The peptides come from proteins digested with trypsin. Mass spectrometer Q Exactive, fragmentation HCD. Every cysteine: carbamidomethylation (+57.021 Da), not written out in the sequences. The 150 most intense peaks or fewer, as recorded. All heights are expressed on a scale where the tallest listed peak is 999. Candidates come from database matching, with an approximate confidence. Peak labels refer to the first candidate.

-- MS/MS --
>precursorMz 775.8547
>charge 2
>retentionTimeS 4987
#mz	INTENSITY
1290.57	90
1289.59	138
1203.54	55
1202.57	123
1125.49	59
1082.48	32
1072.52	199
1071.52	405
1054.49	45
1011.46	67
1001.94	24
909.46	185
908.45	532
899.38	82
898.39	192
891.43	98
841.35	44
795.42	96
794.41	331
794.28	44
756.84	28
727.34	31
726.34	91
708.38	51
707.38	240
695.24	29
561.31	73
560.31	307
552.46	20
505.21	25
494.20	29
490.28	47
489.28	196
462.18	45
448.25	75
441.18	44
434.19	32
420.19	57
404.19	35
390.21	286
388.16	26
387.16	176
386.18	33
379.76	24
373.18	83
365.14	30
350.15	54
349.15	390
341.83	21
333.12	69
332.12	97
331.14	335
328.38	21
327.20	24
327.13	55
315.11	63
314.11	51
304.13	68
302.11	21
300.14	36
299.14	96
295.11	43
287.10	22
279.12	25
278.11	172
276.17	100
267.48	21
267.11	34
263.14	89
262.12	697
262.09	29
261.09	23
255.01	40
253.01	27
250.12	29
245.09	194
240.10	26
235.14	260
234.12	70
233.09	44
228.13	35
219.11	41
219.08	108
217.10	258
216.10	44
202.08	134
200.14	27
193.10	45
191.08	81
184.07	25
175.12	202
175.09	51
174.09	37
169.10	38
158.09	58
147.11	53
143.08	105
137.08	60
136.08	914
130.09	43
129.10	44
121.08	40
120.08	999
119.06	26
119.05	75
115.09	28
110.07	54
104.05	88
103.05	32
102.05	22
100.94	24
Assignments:
mz,ion
175.12,y1 +R
276.17,y2 +T
390.21,y3 +N
489.28,y4 +V
560.31,y5 +A
707.38,y6 +F
794.41,y7 +S
908.45,y8 +N
1071.52,y9 +Y
1289.59,y11 +SM
262.12,b2 +FN
349.15,b3 +S
158.09,y1-NH3
373.18,y3-NH3
891.43,y8-NH3
1054.49,y9-NH3
245.09,b2-NH3
331.14,b3-H2O
462.18,b4-H2O
234.12,a2
174.09,NS-CO internal
184.07,NS-H2O internal
191.08,SM-CO internal
202.08,NS internal
216.10,NT internal
219.08,SM internal
219.11,FA internal
250.12,YN-CO internal
267.11,MY-CO internal
278.11,YN internal
295.11,MY internal
315.11,NSM-H2O internal
333.12,NSM internal
365.14,YNS internal
420.19,NSFA internal
104.05,immonium M
120.08,immonium F
136.08,immonium Y
121.08,immonium F isotope
137.08,immonium Y isotope
279.12,YN internal isotope
350.15,b3 isotope
490.28,y4 isotope
561.31,y5 isotope
708.38,y6 isotope
795.42,y7 isotope
909.46,y8 isotope
1072.52,y9 isotope
Top hit: FNSMYNSFAVNTR (99%)
Calculated monoisotopic mass: 1549.6984 Da
Precursor mass error: -2.3 ppm
Share of listed intensity explained: 71%
Bond coverage: 11 of 12
Measured neutral mass: 1549.695 Da
Residues the ladder does not order: F1-N2